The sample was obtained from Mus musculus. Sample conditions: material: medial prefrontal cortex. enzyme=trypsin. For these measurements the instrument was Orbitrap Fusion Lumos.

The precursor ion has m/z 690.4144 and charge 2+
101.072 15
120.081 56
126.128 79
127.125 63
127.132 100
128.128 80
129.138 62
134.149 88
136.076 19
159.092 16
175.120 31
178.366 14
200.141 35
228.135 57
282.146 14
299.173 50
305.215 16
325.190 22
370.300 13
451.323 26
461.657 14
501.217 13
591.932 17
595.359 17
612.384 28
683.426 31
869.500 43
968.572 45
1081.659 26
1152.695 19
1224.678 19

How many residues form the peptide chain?
Peptide length = 12 residues.

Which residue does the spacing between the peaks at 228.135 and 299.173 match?
The interval measures 71.038 and matches alanine (A), residue mass 71.037.

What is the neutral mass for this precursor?
1378.814 Da, obtained as 2 × (m/z − 1.00728).

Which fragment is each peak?
175.120: y1 +R; 612.384: y5; 683.426: y6 +A; 869.500: y7 +W; 968.572: y8 +V; 1081.659: y9 +I; 1152.695: y10 +A; 228.135: b2 +NL; 299.173: b3 +A; 595.359: y5-NH3; 282.146: b3-NH3; 200.141: a2; 325.190: int. PNL; 159.092: immonium W

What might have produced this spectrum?
NLAIVWAPNLLR
Reliability: 0.90
Lower-ranked matches: NLALVWAPNLLR 0.05
I/L variants: identical fragment masses.

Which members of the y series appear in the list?
y1, y5, y6, y7, y8, y9 and y10.

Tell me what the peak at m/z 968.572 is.
m/z 968.572 is assigned as y8, that is, the last 8 residues (VWAPNLLR), charge 1+.